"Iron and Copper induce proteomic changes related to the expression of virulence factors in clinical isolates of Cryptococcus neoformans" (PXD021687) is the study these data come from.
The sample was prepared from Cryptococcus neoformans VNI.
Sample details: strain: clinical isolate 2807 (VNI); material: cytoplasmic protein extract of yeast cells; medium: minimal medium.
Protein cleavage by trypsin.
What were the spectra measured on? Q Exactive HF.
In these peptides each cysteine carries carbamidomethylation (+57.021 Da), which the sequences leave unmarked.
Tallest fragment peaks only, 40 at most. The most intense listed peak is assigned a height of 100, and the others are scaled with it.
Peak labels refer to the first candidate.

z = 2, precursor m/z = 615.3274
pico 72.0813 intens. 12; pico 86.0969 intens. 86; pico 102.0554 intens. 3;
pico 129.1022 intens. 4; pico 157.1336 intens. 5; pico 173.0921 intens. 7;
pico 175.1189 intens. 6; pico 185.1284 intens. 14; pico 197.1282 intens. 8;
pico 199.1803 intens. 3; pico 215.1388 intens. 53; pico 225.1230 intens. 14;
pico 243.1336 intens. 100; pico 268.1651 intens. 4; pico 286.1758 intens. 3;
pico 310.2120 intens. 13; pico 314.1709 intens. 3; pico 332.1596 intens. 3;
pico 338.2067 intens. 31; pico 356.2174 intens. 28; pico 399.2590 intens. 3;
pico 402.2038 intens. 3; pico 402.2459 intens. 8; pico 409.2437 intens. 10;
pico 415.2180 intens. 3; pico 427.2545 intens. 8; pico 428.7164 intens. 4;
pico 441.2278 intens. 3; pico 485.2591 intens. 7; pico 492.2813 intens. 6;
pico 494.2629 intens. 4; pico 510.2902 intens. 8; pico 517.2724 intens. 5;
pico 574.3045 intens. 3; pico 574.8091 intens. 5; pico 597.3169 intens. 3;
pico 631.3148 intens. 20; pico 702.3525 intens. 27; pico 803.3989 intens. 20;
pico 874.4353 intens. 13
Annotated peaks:
m/z 86.0969: immonium L/I
m/z 102.0554: a1
m/z 157.1336: int. IA-CO
m/z 173.0921: int. AT
m/z 175.1189: y1
m/z 185.1284: int. IA
m/z 215.1388: a2
m/z 225.1230: b2-H2O
m/z 243.1336: b2
m/z 268.1651: int. IAT-H2O
m/z 286.1758: int. IAT
m/z 338.2067: b3-H2O
m/z 356.2174: b3
m/z 399.2590: a4
m/z 402.2038: y7^2
m/z 402.2459: y3
m/z 409.2437: b4-H2O
m/z 427.2545: b4
m/z 428.7164: y8-H2O^2
m/z 485.2591: y9-H2O^2
m/z 494.2629: y9^2
m/z 510.2902: b5-H2O
m/z 517.2724: y4
m/z 631.3148: y5
m/z 702.3525: y6
m/z 803.3989: y7
m/z 874.4353: y8
Putative IDs:
1. ELIATANDNLR (almost certain, 99%)
Chemical formula: C51H88N16O19
Calculated mass: 1228.6412 Da
Precursor mass error: -0.7 ppm
Matched intensity: 88%
Bond coverage: 8 of 10
From protein: Glyoxylate reductase (CNAG_01777, J9VZB1)
Protein positions: 65-75
Residues whose order the peaks leave open: E1-L2, N9-L10